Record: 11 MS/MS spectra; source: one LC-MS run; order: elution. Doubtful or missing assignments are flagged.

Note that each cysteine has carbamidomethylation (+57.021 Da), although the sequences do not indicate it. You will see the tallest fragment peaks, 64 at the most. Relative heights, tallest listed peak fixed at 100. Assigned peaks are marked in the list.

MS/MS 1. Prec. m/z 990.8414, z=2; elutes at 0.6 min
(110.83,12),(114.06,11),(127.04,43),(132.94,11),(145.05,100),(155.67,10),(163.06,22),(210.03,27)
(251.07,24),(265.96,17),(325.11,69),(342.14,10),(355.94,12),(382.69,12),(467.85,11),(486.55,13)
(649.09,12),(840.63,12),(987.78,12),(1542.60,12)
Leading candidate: unknown

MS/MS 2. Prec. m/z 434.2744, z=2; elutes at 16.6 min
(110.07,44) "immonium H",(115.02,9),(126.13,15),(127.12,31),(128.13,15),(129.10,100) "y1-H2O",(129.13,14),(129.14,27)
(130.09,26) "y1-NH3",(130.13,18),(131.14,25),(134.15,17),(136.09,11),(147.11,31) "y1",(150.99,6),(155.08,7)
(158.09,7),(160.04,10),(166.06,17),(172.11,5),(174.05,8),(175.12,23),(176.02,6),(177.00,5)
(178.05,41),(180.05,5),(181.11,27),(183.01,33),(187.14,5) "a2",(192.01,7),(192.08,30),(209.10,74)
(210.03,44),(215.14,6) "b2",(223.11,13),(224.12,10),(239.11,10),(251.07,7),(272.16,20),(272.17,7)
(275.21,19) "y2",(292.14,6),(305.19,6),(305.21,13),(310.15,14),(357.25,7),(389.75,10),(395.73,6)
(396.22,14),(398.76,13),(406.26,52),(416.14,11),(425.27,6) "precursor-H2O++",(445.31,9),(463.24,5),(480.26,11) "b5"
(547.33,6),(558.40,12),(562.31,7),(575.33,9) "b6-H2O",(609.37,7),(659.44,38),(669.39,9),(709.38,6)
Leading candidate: LTAGHLKK [about even, 50%]

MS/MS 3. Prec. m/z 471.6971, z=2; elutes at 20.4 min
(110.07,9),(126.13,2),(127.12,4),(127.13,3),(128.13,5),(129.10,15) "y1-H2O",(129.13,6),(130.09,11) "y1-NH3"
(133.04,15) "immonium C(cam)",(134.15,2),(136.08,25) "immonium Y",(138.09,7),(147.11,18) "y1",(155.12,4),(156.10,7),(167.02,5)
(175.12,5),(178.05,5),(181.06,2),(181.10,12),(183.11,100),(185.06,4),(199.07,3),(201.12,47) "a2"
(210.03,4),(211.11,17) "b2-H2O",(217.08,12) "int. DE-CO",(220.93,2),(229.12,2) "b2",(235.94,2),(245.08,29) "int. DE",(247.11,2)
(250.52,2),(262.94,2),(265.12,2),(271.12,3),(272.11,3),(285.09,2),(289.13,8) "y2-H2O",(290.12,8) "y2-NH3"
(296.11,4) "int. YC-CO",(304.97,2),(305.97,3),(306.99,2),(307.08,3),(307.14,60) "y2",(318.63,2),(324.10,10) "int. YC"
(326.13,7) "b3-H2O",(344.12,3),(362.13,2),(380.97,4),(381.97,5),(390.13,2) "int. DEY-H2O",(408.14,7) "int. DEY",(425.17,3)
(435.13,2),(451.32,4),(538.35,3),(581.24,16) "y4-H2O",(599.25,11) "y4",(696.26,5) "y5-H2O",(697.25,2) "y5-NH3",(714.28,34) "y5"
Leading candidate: EVDEYCK [more likely than not, 70%]

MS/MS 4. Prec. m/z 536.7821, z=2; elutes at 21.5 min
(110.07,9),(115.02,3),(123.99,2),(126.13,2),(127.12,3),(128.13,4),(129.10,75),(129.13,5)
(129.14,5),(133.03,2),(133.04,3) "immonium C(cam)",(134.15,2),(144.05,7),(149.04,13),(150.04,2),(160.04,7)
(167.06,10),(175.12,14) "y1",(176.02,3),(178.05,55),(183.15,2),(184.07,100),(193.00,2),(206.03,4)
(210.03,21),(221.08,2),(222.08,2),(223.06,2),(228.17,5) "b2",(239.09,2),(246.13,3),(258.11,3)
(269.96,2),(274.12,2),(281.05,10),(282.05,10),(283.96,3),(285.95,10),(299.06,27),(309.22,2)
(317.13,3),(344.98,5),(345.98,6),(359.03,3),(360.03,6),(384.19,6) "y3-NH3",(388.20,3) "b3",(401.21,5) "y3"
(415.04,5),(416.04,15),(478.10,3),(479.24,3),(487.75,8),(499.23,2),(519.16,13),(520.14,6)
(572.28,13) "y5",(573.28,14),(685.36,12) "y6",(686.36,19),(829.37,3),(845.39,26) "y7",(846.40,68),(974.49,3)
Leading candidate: VKCLGNPER [more likely than not, 75%]

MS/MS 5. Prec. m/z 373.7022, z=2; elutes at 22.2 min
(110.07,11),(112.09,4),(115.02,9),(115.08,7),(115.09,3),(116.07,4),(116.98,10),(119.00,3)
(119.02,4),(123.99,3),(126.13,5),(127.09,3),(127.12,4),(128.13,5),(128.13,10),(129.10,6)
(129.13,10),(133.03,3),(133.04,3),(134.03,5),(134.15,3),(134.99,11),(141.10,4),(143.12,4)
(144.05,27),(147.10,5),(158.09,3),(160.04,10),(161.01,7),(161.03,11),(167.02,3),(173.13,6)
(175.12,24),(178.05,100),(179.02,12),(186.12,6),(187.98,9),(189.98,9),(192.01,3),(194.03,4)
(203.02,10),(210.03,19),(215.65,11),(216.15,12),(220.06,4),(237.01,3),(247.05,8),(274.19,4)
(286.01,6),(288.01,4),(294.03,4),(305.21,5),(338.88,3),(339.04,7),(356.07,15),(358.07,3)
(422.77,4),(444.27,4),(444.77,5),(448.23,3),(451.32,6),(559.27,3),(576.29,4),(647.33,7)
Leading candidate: unidentified

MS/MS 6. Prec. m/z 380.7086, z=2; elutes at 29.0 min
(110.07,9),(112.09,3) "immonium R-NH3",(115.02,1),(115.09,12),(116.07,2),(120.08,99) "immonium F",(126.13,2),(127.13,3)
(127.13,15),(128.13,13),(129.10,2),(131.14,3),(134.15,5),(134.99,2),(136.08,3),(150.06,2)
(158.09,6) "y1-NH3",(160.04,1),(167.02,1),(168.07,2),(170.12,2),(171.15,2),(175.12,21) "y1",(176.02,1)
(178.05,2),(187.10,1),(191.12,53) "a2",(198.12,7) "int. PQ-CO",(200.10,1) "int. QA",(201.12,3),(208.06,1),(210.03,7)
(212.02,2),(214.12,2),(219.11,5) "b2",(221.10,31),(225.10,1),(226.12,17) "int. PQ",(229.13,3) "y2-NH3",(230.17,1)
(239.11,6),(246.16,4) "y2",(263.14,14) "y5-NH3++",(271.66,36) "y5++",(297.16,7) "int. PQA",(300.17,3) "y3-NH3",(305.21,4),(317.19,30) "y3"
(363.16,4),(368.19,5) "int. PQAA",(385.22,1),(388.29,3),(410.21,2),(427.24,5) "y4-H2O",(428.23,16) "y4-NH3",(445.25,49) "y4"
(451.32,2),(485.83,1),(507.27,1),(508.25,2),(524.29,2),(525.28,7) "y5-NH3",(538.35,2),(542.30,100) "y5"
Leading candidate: AFPQAAR [highly likely, 85%]

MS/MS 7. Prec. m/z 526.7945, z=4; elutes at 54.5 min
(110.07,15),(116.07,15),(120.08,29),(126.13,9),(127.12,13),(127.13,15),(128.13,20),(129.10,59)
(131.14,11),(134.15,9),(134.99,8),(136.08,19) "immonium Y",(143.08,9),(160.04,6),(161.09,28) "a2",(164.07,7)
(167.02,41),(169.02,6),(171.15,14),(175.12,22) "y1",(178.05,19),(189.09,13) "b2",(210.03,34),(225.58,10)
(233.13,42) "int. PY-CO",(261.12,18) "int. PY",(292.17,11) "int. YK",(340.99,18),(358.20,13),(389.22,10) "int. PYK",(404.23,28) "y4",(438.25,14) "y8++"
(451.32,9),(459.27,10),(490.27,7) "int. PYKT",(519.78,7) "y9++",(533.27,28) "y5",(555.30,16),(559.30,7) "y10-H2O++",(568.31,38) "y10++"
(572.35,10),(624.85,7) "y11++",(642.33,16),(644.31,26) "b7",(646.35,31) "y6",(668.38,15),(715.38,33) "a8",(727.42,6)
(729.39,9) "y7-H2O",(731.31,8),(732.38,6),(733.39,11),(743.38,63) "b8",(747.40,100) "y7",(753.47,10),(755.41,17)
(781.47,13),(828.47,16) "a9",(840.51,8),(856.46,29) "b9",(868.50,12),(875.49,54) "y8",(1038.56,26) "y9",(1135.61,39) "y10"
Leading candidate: TSGARGNVIIPYKTIEGTAR [almost certain, 99%]

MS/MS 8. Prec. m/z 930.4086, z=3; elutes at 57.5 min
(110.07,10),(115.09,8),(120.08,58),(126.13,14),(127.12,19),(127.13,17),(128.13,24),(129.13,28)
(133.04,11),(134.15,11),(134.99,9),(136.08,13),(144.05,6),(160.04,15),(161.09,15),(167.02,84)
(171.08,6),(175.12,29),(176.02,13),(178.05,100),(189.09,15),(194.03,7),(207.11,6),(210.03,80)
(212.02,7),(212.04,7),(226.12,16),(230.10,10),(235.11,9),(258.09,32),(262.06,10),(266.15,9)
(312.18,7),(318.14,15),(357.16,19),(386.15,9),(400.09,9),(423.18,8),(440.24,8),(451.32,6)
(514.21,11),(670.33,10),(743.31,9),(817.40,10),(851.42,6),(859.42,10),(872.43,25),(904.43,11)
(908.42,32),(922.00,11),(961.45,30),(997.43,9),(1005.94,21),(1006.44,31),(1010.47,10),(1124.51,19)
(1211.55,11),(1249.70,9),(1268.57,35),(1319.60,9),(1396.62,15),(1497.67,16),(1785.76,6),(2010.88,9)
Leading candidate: none found

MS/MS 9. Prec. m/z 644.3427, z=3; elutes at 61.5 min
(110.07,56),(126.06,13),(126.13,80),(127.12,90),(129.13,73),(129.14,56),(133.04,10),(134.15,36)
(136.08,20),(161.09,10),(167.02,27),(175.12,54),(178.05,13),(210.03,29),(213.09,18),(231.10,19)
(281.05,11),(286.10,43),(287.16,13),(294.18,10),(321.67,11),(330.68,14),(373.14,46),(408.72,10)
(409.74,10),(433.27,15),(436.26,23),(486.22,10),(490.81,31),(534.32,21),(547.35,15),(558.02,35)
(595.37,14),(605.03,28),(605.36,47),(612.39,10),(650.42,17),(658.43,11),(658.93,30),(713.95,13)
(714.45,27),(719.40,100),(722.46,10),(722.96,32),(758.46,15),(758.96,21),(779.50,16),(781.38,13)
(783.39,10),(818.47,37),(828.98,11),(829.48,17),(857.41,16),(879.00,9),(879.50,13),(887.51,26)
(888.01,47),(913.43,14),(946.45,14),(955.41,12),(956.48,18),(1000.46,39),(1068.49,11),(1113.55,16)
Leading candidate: none found

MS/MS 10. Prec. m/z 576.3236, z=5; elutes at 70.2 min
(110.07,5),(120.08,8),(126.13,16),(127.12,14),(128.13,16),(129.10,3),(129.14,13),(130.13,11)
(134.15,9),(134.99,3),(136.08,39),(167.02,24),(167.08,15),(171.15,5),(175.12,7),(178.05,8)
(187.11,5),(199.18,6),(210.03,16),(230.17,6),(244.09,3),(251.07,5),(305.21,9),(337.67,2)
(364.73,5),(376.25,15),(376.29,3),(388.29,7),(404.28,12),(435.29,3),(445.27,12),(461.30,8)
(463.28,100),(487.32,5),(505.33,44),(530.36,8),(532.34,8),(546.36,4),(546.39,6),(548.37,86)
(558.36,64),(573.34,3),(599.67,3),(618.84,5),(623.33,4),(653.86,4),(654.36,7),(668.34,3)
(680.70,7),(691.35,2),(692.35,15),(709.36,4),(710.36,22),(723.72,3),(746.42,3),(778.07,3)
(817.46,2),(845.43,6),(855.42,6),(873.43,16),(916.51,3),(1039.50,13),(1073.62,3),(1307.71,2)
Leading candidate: no reliable match

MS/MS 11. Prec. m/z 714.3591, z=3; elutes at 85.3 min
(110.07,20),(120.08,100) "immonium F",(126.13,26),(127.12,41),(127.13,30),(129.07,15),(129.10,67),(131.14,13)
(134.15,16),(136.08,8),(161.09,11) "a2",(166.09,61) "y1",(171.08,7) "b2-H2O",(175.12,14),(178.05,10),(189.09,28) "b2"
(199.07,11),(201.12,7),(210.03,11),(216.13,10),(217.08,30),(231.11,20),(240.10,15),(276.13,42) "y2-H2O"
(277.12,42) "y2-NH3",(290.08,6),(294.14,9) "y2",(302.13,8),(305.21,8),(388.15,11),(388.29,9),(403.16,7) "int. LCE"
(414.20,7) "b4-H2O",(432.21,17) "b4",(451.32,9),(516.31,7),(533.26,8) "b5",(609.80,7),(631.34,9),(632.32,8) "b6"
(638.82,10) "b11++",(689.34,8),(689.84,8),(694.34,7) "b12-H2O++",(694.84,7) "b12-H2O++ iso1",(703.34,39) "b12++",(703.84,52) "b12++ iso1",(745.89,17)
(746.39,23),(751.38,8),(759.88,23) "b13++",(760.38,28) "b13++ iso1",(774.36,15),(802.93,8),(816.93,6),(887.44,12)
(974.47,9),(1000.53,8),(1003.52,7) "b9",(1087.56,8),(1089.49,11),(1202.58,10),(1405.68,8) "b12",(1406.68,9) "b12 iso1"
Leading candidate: TSKDTVSQRLCELLSEQF [almost certain, 99%]

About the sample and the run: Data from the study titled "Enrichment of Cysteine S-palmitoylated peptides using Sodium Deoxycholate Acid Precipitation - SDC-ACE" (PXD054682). The study's record names Acyrthosiphon pisum and Mus musculus. Conditions of this sample: material: tissue membrane protein fraction (pooled TMT mix of six tissues); tmt channels: kidney, heart, brain, liver, brown adipose tissue, white adipose tissue (2 replicates each), tissue mixture; extract: SDC-ACE enriched de-palmitoylated peptides; method: TMTpro labelling, high pH RP fractionation, Orbitrap Exploris 480, HCD; fraction: high pH fraction 01. Enzymatic digestion was performed using trypsin. Fragmented using HCD.